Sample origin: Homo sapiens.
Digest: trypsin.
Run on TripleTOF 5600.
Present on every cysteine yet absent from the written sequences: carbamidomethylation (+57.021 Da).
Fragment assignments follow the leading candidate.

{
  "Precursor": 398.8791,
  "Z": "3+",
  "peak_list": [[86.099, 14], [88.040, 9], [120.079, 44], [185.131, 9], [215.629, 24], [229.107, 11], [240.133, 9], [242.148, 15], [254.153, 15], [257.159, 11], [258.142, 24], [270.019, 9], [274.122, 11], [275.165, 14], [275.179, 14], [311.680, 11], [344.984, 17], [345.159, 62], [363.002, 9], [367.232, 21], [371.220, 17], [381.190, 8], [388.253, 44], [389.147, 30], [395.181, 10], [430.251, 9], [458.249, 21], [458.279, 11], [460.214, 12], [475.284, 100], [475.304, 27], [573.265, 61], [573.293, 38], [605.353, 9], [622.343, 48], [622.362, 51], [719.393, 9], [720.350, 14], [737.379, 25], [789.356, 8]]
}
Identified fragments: y3+ +LQK at 388.253 | y4+ +S at 475.284 | y5+ +F at 622.362 | y5++ at 311.680 | y6+ +D at 737.379 | b2+ +IA at 185.131 | b3+ +C at 345.159 | b4+ +L at 458.249 | b5+ +D at 573.265 | b6+ +F at 720.350 | y2-H2O+ at 257.159 | y2-NH3+ at 258.142 | b7-H2O+ at 789.356 | internal-LQ at 242.148 | internal-CL at 274.122 | internal-CLD at 389.147 | imm L/I at 86.099 | imm D at 88.040 | imm F at 120.079
Candidate: IACLDFSLQK (near certain)
Modified residues: only the fixed ones
Matched intensity: 62%
Bond coverage: 6 of 9
Protein match: T-complex protein 1 subunit alpha (TCP1, P17987)
Organism: Homo sapiens
Order not fixed by the main ion series: I1-A2, L8-K10